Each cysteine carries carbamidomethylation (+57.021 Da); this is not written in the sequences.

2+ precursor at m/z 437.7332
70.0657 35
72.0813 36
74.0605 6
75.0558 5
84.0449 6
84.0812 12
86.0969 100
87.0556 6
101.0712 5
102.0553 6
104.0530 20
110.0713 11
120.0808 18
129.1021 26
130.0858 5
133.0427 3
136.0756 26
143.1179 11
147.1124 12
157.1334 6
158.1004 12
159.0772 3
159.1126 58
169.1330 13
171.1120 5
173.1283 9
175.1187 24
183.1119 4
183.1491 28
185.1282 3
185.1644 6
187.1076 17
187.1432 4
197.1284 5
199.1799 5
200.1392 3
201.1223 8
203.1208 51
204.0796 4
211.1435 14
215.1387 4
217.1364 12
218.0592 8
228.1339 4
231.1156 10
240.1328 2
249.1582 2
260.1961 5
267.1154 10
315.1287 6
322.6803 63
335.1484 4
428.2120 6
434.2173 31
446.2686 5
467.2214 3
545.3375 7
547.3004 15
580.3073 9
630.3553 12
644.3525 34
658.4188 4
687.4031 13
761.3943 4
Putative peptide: MVPLVCR [0.45] / MVPIVCR [0.45]
Fragment assignments, taking the likeliest candidate:
mz,ion
175.1187,y1
335.1484,y2
434.2173,y3
547.3004,y4
644.3525,y5
322.6803,y5²⁺
231.1156,b2
203.1208,a2
169.1330,internal-VP-CO
183.1491,internal-PL-CO
197.1284,internal-VP
211.1435,internal-PL
70.0657,immonium P
72.0813,immonium V
86.0969,immonium L/I
104.0530,immonium M
133.0427,immonium C(cam)

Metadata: Protease used: trypsin.